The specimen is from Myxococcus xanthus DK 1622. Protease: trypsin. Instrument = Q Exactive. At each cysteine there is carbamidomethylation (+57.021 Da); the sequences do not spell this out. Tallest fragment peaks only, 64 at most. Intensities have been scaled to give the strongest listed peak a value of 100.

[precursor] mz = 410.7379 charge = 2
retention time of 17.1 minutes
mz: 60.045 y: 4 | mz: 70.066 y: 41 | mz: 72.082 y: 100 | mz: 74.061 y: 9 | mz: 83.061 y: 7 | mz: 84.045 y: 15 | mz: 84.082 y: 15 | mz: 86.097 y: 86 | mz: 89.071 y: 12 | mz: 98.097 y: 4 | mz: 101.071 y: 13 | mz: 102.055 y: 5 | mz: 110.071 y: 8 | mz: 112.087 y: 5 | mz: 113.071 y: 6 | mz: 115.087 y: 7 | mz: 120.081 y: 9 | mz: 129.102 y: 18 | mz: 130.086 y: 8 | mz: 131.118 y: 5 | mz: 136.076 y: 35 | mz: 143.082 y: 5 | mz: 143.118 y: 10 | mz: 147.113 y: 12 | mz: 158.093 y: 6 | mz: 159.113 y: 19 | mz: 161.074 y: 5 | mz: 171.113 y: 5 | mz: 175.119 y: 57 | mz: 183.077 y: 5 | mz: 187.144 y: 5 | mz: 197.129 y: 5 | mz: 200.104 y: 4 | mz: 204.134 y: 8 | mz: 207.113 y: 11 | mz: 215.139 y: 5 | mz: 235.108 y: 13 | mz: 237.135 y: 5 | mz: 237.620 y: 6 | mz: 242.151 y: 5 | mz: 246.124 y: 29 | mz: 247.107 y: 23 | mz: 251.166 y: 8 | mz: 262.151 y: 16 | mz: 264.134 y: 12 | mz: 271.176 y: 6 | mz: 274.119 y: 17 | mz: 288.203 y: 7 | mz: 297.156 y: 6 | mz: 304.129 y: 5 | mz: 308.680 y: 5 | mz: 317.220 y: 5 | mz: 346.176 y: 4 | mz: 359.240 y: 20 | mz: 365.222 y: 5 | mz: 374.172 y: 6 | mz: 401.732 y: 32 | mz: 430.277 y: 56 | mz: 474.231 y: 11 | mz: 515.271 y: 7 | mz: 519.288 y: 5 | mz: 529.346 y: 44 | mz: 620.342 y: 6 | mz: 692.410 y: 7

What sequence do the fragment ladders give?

Precursor (2+) at m/z 410.7379: neutral mass 819.461 Da.

From the C-terminus, the y series, with water plus one proton (19.018) as its origin:
y1 175.119: +156.101 = R
y2 288.203: +113.084 = L/I
y3 359.240: +71.037 = A
y4 430.277: +71.037 = A
y5 529.346: +99.069 = V
y6 692.410: +163.064 = Y
From: last y ion; to: whole peptide (MH+); difference: 128.06 = Q

The peptide comes out as QYVAAIR, calculated mass 819.460 Da. The steps do not tell L from I, so the letters chosen there are not shown by the ladders.

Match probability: 99%
Explained peaks:
| m/z | ion |
|---|---|
| 175.119 | y1 |
| 288.203 | y2 |
| 359.240 | y3 |
| 430.277 | y4 |
| 529.346 | y5 |
| 692.410 | y6 |
| 158.093 | y1-NH3 |
| 271.176 | y2-NH3 |
| 274.119 | b2-H2O |
| 374.172 | b3-NH3 |
| 101.071 | a1 |
| 264.134 | a2 |
| 401.732 | precursor-H2O^2 |
| 115.087 | int(AA-CO) |
| 143.082 | int(AA) |
| 143.118 | int(VA-CO) |
| 171.113 | int(VA) |
| 242.151 | int(VAA) |
| 72.082 | V immonium |
| 84.045 | Q-NH3 immonium |
| 86.097 | L/I immonium |
| 112.087 | R-NH3 immonium |
| 136.076 | Y immonium |